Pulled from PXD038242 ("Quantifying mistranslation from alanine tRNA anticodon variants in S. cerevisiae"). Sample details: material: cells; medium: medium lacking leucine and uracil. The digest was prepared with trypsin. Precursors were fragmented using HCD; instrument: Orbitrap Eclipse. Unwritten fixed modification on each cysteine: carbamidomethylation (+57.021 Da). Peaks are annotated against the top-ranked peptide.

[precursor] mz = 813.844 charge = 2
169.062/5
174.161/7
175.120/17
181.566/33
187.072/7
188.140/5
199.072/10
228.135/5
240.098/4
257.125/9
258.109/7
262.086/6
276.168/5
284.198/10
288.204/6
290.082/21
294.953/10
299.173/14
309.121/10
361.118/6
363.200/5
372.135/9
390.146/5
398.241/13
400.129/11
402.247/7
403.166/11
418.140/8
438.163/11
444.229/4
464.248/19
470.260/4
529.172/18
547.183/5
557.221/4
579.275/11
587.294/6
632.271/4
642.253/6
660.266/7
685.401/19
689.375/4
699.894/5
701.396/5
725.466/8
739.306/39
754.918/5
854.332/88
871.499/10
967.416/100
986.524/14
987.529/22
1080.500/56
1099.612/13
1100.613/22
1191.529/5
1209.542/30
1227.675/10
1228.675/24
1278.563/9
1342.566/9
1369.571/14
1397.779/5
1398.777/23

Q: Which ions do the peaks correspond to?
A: y1 = 175.120 | y2 = 276.168 | y3 = 363.200 | y4 = 464.248 | y5 = 579.275 | y6 = 739.306 | y7 = 854.332 | y8 = 967.416 | y9 = 1080.500 | y10 = 1209.542 | y11 = 1369.571 | b2 = 187.072 | b3 = 258.109 | b4 = 418.140 | b5 = 547.183 | b6 = 660.266 | y10-H2O = 1191.529 | b2-H2O = 169.062 | b3-H2O = 240.098 | b4-H2O = 400.129 | b5-H2O = 529.172 | b6-H2O = 642.253 | a4 = 390.146 | a6 = 632.271 | CE-CO internal = 262.086 | CE internal = 290.082 | ACE internal = 361.118 | CEL internal = 403.166

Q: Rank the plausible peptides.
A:
1. EGACELLDCDTSTR [0.99]

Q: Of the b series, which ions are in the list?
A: b2, b3, b4, b5 and b6.

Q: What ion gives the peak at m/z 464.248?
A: The ion at m/z 464.248 is y4, corresponding to the last 4 residues (TSTR), charge 1+.

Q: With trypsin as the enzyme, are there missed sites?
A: No.

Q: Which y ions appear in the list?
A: y1, y2, y3, y4, y5, y6, y7, y8, y9, y10 and y11.